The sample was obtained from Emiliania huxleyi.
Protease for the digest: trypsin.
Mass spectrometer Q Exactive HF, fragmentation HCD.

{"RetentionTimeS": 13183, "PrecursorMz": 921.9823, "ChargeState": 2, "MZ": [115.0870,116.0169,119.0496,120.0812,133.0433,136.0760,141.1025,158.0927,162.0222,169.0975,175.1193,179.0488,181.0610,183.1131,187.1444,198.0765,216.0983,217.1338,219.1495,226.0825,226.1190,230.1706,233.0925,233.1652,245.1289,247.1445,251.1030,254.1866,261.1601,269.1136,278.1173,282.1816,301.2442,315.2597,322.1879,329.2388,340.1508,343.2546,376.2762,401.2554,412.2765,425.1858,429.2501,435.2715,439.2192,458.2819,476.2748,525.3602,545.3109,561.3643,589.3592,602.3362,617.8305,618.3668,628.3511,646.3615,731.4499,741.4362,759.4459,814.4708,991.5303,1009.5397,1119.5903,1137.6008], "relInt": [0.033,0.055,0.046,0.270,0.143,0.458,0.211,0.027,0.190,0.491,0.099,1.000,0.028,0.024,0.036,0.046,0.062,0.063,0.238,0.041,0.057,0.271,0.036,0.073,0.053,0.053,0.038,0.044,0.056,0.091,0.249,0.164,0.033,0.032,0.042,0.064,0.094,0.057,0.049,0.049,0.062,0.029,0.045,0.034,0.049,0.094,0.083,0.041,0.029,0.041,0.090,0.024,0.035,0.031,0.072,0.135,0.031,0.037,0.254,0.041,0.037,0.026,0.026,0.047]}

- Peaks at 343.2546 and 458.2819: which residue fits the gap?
  The residue mass of aspartate (D) is 115.0269, which matches the gap of 115.0273.

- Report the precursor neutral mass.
  In daltons, 1841.950, from (m/z − 1.00728) × 2.

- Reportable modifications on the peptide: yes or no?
  Yes - a TMT 6/10/11-plex tag on the N-terminus and carbamidomethylation on C14.

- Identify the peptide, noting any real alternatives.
  [TMT6plex]-LDSTLYSQPAIFVC[Carbamidomethyl]
Conf.: near certain, 99%

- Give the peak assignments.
  120.0812 = imm. F; 133.0433 = imm. C(cam); 136.0760 = imm. Y; 141.1025 = int. PA-CO; 169.0975 = int. PA; 179.0488 = y1; 216.0983 = int. SQ; 219.1495 = int. FV-CO; 226.1190 = int. QP; 230.1706 = tag ion; 233.0925 = int. YS-H2O; 233.1652 = int. IF-CO; 247.1445 = int. FV; 251.1030 = int. YS; 261.1601 = int. IF; 278.1173 = y2; 282.1816 = int. PAI; 315.2597 = a1; 343.2546 = b1; 425.1858 = y3; 429.2501 = int. PAIF; 458.2819 = b2; 545.3109 = b3; 618.3668 = a4; 628.3511 = b4-H2O; 646.3615 = b4; 731.4499 = a5; 741.4362 = b5-H2O; 759.4459 = b5; 991.5303 = b7-H2O; 1009.5397 = b7; 1119.5903 = b8-H2O; 1137.6008 = b8